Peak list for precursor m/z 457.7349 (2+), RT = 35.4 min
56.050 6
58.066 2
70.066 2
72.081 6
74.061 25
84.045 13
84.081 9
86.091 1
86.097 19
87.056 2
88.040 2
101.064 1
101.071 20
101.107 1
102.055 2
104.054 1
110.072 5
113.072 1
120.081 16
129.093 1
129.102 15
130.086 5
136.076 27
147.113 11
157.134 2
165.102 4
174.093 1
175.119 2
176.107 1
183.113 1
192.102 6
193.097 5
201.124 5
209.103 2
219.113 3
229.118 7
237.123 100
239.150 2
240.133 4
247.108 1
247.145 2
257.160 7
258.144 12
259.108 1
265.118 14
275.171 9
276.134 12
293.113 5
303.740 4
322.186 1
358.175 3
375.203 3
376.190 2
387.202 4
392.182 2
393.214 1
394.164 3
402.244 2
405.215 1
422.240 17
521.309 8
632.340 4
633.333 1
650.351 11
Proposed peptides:
1. TYEVFQK [confident, 99%]
Mods: none
Molecular formula: C43H63N9O13
Monoisotopic mass: 913.4545 Da
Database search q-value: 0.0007
Cleavage: one end was not made by the enzyme
Stretches of unproven order: T1-Y2
Peak labels: 72.08 [V immonium], 74.06 [a1], 84.05 [E-H2O immonium], 84.08 [K-NH3 immonium], 101.07 [Q immonium], 101.11 [K immonium], 102.06 [E immonium], 120.08 [F immonium], 129.10 [y1-H2O], 130.09 [y1-NH3], 136.08 [Y immonium], 147.11 [y1], 201.12 [int EV-CO], 229.12 [int EV], 237.12 [a2], 247.11 [b2-H2O], 247.15 [int VF], 257.16 [y2-H2O], 258.14 [y2-NH3], 265.12 [b2], 275.17 [y2], 276.13 [int FQ], 293.11 [int YE], 375.20 [int VFQ], 392.18 [int YEV], 394.16 [b3], 405.22 [y3-NH3], 422.24 [y3], 521.31 [y4], 632.34 [y5-H2O], 650.35 [y5]

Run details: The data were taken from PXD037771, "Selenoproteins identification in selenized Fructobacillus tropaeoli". The biological source of the sample is Fructobacillus tropaeoli. The sample: strain: CRL 2034; material: cell-free extract; medium: MRSf; time: 24 h growth; extract: size-exclusion chromatography selenium peak fraction, trypsin digest. Protease used: trypsin. Fragmentation by HCD; spectra measured on Q Exactive HF.